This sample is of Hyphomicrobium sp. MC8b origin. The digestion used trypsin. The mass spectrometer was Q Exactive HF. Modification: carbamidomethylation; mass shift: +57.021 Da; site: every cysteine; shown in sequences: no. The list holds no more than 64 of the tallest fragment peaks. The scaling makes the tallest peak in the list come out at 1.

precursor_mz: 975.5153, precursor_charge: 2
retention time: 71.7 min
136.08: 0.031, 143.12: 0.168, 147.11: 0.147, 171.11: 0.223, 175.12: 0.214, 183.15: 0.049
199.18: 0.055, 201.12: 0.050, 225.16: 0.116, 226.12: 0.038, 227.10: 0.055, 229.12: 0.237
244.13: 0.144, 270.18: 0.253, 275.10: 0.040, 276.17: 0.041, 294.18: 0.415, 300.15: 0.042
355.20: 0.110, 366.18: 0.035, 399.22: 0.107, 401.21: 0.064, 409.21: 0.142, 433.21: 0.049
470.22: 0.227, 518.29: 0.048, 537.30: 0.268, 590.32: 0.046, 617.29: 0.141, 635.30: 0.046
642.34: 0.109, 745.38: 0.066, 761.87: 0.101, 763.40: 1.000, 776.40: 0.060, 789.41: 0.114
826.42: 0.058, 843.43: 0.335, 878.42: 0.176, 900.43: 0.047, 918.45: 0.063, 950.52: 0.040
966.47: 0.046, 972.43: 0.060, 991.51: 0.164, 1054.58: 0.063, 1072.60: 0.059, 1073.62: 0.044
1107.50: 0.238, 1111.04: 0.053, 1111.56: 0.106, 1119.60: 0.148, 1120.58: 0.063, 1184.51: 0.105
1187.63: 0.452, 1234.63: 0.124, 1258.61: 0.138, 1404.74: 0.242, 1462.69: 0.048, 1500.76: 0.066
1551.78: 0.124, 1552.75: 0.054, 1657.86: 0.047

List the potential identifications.
1. GLVEFGLDKIDPEKDFK: almost certain

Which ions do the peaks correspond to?
143.12: a2
147.11: y1
171.11: b2
201.12: internal VE-CO
227.10: internal PE
229.12: internal VE
244.13: internal DK
270.18: b3
276.17: y2-H2O
294.18: y2
355.20: internal PEK
399.22: b4
409.21: y3
470.22: internal DPEK
537.30: y4
617.29: internal PEKDF
745.38: y6-H2O
763.40: y6
776.40: y13^2
878.42: y7
991.51: y8
1054.58: b10-H2O
1072.60: b10
1119.60: y9
1187.63: b11
1234.63: y10
1404.74: y12

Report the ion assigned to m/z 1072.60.
m/z 1072.60: b10, the first 10 residues (GLVEFGLDKI), charge 1+.